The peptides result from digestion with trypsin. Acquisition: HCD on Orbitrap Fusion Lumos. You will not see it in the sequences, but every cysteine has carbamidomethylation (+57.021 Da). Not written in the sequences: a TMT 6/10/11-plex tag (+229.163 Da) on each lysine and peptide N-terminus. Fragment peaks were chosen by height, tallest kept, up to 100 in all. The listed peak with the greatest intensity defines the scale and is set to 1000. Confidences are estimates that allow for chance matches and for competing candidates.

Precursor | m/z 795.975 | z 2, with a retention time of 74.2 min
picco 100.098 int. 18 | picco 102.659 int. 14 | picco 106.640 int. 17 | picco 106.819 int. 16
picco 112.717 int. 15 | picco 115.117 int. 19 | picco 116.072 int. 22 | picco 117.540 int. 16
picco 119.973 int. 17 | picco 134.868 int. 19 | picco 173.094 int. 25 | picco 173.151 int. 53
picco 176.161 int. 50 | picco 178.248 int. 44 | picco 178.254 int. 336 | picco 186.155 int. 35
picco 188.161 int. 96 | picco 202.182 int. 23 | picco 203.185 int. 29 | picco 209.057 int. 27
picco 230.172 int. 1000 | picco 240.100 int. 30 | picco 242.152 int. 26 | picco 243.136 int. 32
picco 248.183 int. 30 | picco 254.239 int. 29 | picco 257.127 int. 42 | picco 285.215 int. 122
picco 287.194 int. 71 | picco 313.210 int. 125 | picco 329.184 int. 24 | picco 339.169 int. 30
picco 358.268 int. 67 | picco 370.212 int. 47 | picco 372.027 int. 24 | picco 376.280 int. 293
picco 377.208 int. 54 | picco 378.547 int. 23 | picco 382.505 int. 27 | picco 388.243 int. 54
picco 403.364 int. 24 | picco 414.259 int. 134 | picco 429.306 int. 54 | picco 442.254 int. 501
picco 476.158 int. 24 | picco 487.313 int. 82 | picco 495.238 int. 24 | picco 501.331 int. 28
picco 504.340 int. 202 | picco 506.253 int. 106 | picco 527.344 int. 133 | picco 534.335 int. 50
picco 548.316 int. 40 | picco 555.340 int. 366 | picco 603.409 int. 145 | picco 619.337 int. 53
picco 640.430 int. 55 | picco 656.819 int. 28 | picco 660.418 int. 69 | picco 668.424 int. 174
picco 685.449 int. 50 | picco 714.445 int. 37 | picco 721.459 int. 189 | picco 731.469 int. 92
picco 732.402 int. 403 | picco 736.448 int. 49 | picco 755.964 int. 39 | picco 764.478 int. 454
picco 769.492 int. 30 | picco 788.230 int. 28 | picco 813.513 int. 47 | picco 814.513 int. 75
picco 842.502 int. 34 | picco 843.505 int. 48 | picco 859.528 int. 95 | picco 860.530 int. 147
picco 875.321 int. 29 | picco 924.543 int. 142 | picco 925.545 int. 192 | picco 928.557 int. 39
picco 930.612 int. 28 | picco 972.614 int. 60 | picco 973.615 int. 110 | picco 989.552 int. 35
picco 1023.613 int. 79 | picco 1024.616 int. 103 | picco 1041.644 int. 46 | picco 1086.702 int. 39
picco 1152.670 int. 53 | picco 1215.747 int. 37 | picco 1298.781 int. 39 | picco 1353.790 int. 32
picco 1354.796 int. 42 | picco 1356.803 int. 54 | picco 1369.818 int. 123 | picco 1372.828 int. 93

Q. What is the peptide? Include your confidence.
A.
* M[+15.9949]EIIQQVQK (99%)

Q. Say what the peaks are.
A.
y(1): 376.280
y(2): 504.340
y(3): 603.409
y(4): 731.469
y(5): 859.528
y(6): 972.614
b(1): 377.208
b(2): 506.253
b(3): 619.337
y(1)-H2O: 358.268
y(2)-NH3: 487.313
y(4)-NH3: 714.445
y(5)-NH3: 842.502
b(2)-CH4SO: 442.254
b(3)-CH4SO: 555.340
b(4)-CH4SO: 668.424
b(6)-CH4SO: 924.543
b(7)-CH4SO: 1023.613
whole tag: 230.172

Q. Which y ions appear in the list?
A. y1, y2, y3, y4, y5 and y6.

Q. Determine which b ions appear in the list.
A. b1, b2 and b3.